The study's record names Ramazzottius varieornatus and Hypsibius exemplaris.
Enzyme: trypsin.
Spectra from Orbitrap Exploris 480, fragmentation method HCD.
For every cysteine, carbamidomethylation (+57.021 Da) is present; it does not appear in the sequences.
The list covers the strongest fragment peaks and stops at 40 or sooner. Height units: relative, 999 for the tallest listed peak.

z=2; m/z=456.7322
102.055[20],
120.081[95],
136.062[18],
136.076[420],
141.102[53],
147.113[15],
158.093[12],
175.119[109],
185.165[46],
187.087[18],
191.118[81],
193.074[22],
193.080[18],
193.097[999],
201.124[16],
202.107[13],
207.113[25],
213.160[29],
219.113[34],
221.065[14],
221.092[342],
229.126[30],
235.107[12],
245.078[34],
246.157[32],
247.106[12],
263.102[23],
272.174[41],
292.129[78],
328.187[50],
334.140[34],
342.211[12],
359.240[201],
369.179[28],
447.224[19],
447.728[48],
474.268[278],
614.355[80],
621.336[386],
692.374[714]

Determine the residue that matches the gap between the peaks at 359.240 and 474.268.
Difference 115.028, in line with aspartate (D) (residue mass 115.027).

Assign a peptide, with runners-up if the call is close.
  GYAFDLAR | 99%

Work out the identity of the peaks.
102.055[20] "n/a",
120.081[95] "imm. F",
136.062[18] "n/a",
136.076[420] "imm. Y",
141.102[53] "n/a",
147.113[15] "n/a",
158.093[12] "y1-NH3",
175.119[109] "y1",
185.165[46] "n/a",
187.087[18] "n/a",
191.118[81] "int(AF-CO)",
193.074[22] "n/a",
193.080[18] "n/a",
193.097[999] "a2",
201.124[16] "n/a",
202.107[13] "n/a",
207.113[25] "int(YA-CO)",
213.160[29] "n/a",
219.113[34] "int(AF)",
221.065[14] "n/a",
221.092[342] "b2",
229.126[30] "n/a",
235.107[12] "int(YA)",
245.078[34] "n/a",
246.157[32] "y2",
247.106[12] "n/a",
263.102[23] "int(FD)",
272.174[41] "n/a",
292.129[78] "b3",
328.187[50] "n/a",
334.140[34] "int(AFD)",
342.211[12] "y3-NH3",
359.240[201] "y3",
369.179[28] "n/a",
447.224[19] "int(AFDL)",
447.728[48] "precursor-H2O++",
474.268[278] "y4",
614.355[80] "n/a",
621.336[386] "y5",
692.374[714] "y6"